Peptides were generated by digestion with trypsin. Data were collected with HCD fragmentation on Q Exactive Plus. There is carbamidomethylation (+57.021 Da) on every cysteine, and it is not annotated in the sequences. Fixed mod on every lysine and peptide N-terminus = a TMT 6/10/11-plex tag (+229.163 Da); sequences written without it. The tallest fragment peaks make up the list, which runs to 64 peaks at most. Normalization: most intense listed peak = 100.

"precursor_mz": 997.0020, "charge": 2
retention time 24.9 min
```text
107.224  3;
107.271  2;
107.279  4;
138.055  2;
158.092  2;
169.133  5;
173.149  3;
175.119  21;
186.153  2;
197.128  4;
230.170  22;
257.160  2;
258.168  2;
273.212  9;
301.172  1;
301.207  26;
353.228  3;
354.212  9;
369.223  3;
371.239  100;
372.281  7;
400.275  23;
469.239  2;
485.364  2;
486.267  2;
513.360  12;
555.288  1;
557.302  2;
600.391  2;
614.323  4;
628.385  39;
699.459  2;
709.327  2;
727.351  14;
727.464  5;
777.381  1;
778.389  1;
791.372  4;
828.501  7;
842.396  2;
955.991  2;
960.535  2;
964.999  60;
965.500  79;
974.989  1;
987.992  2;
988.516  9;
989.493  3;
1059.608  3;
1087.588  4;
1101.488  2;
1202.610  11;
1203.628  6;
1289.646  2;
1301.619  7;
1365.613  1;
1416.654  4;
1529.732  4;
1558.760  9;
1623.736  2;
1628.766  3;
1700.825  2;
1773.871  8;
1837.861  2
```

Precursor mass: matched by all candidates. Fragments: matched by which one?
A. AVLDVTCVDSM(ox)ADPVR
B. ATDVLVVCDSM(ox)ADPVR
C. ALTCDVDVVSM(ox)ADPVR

A (AVLDVTCVDSM(ox)ADPVR). Matched ions (b and y): 12 for A, 10 for B and 9 for C.

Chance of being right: 99%
Peak labels: {"y1": 175.119, "y3": 371.239, "y4": 486.267, "y5": 557.302, "y7": 791.372, "y12": 1365.613, "b1": 301.207, "b2": 400.275, "b3": 513.360, "b4": 628.385, "b6": 828.501, "b10": 1289.646, "y1-NH3": 158.092, "y2-NH3": 257.160, "y3-H2O": 353.228, "y3-NH3": 354.212, "y4-NH3": 469.239, "y8-CH4SO": 842.396, "y12-CH4SO": 1301.619, "y14-CH4SO": 1529.732, "b13-CH4SO": 1558.760, "a1": 273.212, "a2": 372.281, "a3": 485.364, "a4": 600.391, "precursor-CH4SO^2+": 964.999, "precursor-H2O^2+": 987.992, "int. PV-CO": 169.133, "int. PV": 197.128, "intact tag": 230.170, "precursor-CH4SO^2+ iso1": 965.500}